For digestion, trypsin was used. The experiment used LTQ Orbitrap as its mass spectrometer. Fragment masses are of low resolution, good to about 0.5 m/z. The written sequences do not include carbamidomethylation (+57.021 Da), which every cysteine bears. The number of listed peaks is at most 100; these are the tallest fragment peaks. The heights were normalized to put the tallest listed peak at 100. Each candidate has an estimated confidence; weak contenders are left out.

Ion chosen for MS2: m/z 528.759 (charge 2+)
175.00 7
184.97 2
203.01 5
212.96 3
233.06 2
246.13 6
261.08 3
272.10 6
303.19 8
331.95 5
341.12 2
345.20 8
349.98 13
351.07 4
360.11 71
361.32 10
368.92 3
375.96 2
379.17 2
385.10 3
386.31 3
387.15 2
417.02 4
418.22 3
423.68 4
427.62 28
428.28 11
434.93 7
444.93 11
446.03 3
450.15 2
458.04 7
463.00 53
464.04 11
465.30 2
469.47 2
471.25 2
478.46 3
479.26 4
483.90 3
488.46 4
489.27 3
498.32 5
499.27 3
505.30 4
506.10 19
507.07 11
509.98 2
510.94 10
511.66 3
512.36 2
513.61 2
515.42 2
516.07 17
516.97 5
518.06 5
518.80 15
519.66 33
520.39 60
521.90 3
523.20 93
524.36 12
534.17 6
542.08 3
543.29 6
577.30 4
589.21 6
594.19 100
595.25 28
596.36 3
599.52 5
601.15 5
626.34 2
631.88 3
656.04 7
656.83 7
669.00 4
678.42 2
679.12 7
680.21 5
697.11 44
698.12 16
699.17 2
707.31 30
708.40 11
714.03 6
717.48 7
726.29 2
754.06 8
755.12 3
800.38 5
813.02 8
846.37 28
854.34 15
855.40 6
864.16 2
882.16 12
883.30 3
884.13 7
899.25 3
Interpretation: SDFLAYGQR
Confidence in the match: 0.99
Alternatives: nothing close
Theoretical neutral mass: 1055.5036 Da | Matched intensity: 61% | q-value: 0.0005 | Protein match: Outer membrane protein assembly factor BamD (bamD, A0AAW4Q5I6) | Location: 267-275 | Precursor neutral mass: 1055.503 Da
Ions assigned:
* 184.97 = b2-18
* 203.01 = b2
* 303.19 = y2
* 331.95 = b3-18
* 349.98 = b3
* 351.07 = b3 M+1
* 360.11 = y3
* 427.62 = y7^2
* 463.00 = b4
* 464.04 = b4 M+1
* 506.10 = y4-17
* 516.07 = b5-18
* 516.97 = b5-18 M+1
* 519.66 = parent-18^2
* 523.20 = y4
* 524.36 = y4 M+1
* 534.17 = b5
* 594.19 = y5
* 595.25 = y5 M+1
* 697.11 = b6
* 698.12 = b6 M+1
* 707.31 = y6
* 708.40 = y6 M+1
* 726.29 = a7
* 854.34 = y7
* 855.40 = y7 M+1
* 882.16 = b8
* 883.30 = b8 M+1